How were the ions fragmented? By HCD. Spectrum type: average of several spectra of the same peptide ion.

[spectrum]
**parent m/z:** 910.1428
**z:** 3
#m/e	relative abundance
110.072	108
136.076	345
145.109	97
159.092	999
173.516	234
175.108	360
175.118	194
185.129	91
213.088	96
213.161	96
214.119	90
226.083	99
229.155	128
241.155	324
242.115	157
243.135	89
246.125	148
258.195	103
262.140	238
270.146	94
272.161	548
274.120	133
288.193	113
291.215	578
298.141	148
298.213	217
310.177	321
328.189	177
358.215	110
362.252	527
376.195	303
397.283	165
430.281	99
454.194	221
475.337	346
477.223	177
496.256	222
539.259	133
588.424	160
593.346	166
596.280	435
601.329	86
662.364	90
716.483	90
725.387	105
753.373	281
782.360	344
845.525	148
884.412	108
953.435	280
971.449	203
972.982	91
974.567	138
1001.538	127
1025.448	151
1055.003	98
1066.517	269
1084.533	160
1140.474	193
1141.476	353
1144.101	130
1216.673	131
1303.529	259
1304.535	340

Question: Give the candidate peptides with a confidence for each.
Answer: [iTRAQ4plex]-LTAYC[Carbamidomethyl]MSLIDSLNQEEQLLAK[iTRAQ4plex]
Reliability: very strong
Close rivals: n/a

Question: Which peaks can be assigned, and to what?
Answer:
291.215 → y1
362.252 → y2
475.337 → y3
136.076 → immonium Y
753.373 → b5
953.435 → b7-H2O
1066.517 → b8-H2O
298.213 → internal LLA
971.449 → b7
593.346 → b4
588.424 → y4
1084.533 → b8
845.525 → y6
974.567 → y7
1216.673 → y9
884.412 → b6
725.387 → a5
258.195 → b1
430.281 → b3
145.109 → whole tag
716.483 → y5